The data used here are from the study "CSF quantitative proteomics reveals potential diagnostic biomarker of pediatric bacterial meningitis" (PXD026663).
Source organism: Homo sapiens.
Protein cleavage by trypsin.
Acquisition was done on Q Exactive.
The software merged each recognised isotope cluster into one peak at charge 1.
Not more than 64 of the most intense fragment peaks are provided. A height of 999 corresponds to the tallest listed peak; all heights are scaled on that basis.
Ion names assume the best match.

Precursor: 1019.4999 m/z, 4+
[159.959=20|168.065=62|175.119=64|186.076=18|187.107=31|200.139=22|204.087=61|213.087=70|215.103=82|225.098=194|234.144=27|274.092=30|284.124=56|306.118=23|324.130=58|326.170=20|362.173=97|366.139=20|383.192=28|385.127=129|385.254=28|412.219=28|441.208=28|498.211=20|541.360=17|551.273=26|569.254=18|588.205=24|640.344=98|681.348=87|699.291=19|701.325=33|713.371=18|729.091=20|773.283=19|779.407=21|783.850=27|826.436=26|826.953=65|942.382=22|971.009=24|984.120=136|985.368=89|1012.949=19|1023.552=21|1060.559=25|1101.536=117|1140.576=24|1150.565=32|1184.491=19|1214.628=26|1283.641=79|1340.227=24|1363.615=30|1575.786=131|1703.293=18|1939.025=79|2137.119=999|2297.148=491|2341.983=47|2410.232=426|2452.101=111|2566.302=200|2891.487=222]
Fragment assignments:
- y1, 175.119
- y3, 385.254
- y4, 541.360
- y16, 1939.025
- y18, 2137.119
- y19, 2297.148
- y20, 2410.232
- y22, 2566.302
- y22^2, 1283.641
- y23^2, 1340.227
- y25, 2891.487
- b2, 200.139
- b4, 412.219
- b12, 1184.491
- b16^2, 783.850
- b32^2, 1703.293
- y18-17^2, 1060.559
- y19-17^2, 1140.576
- b8-17^2, 366.139
- int(PD), 213.087
- int(APD), 284.124
- int(HAD), 324.130
- int(PDL), 326.170
- int(PDLG), 383.192
Best hit: KAPDAGGC[+47.9847]LHADPDLGVLC[+57.0215]PTGC[+57.0215]QLQEALLQQERPIR 0.35 or something else 0.65
Measured neutral mass: 4073.970 Da